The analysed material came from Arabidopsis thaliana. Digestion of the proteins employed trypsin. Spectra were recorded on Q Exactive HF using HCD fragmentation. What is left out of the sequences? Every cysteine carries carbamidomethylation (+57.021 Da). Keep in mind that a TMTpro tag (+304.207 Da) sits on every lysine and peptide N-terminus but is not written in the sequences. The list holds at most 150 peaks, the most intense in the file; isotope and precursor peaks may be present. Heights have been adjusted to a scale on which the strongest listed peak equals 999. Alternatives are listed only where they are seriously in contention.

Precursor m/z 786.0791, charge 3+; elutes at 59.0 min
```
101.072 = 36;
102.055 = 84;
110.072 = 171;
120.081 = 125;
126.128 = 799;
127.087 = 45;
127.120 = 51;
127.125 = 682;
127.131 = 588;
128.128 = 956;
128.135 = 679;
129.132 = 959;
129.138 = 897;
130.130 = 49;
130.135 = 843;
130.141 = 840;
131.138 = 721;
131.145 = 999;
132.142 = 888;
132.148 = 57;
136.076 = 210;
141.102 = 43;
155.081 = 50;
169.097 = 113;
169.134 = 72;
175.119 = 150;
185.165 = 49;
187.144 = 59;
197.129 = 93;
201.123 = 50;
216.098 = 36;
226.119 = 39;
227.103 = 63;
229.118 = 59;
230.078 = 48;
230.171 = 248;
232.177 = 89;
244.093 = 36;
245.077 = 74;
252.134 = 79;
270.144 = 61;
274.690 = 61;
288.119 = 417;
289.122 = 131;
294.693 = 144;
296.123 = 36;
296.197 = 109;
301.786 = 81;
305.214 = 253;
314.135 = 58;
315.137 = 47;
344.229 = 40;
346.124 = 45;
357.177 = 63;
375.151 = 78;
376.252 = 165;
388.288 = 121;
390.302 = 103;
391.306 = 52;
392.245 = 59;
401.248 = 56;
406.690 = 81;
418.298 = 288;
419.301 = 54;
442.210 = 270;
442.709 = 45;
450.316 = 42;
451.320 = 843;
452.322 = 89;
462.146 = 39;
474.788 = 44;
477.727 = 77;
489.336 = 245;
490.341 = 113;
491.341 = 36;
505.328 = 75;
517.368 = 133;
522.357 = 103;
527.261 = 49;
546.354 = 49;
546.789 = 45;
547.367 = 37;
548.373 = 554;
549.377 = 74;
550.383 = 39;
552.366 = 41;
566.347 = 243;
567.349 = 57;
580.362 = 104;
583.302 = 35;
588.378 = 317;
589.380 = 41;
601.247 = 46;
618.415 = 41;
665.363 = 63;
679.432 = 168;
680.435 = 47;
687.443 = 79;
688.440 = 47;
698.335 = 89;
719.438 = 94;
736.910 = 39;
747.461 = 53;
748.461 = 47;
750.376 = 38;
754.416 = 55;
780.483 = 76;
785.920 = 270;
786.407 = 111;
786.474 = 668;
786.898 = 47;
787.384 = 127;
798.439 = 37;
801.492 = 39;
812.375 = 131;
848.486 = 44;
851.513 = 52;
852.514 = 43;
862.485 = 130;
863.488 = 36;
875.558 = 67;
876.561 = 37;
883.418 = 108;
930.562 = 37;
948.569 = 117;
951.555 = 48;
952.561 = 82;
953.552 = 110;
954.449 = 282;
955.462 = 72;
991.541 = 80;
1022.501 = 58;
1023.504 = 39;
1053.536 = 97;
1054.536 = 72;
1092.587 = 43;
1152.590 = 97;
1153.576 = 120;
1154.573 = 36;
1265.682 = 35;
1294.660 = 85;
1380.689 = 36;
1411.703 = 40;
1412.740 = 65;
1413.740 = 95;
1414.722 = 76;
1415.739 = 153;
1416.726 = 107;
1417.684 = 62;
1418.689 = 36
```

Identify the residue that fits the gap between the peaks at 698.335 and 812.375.
The separation is 114.040, consistent with asparagine (N) at residue mass 114.043.

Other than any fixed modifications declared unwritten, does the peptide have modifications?
No, there is none to report.

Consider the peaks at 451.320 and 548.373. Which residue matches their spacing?
It works out to 97.053, which fits proline (P) (residue mass 97.053).

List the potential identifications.
  YDDNAAVVIDQEGNPK (prob. 0.99)

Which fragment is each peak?
131.145 reporter, 129.132 reporter, 128.128 reporter, 129.138 reporter, 132.142 reporter, 130.135 reporter, 451.320 y1+, 130.141 reporter, 126.128 reporter, 131.138 reporter, 127.125 reporter, 128.135 reporter, 127.131 reporter, 548.373 y2+, 954.449 b6+, 305.214 cleaved tag, 136.076 Imm-Y, 812.375 b4+, 883.418 b5+, 1152.590 b8+, 719.438 y4+, 698.335 b3+, 452.322 y1+ isotope, 102.055 Imm-E, 549.377 y2+ isotope, 357.177 internal-IDQ, 274.690 y2++, 132.148 reporter, 127.120 reporter, 130.130 reporter, 848.486 y5+, 550.383 y2+ 2nd isotope, 101.072 Imm-Q, 1380.689 b10+, 583.302 b2+, 1265.682 b9+

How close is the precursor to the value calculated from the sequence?
The theoretical m/z is 786.0807, which gives an error of -2.1 ppm.

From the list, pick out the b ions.
b2, b3, b4, b5, b6, b8, b9 and b10.